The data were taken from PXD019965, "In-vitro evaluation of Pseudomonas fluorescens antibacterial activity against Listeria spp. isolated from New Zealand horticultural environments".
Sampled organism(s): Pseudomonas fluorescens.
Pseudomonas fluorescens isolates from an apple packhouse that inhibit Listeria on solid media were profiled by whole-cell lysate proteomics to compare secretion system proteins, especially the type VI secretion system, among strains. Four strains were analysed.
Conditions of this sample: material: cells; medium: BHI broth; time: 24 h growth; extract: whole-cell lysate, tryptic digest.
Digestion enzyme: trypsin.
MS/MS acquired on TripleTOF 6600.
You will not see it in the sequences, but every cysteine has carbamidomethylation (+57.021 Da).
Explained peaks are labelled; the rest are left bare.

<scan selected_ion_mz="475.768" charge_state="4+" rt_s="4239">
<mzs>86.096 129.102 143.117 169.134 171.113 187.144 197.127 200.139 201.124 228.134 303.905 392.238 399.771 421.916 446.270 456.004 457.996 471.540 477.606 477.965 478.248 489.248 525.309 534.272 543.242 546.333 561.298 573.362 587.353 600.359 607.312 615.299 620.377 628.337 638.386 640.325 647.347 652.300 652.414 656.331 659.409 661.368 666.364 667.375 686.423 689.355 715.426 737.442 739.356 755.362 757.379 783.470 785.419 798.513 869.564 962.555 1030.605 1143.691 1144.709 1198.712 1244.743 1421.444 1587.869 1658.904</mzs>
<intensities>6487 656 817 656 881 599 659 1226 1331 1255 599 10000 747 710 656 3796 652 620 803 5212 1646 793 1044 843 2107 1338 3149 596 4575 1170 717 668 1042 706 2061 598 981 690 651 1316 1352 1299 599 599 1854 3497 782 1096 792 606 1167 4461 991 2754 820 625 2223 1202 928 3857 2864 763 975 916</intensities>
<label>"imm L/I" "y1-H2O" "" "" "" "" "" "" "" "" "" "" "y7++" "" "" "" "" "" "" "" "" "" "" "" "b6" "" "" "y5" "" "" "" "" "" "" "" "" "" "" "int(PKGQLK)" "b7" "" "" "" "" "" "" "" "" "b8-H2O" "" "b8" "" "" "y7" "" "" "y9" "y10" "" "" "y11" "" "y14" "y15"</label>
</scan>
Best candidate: AGLADDLTLTMPKGQLKK (prob. 90%)
PTMs: none
Elemental formula: C83H146N22O26S
Theoretical neutral mass: 1899.0499 Da
Share of listed intensity explained: 25%
Bond coverage: 8 of 17
Observed mass: 1899.043 Da
Residues whose order the peaks leave open: A1-L3, T10-M11, P12-K13, G14-K18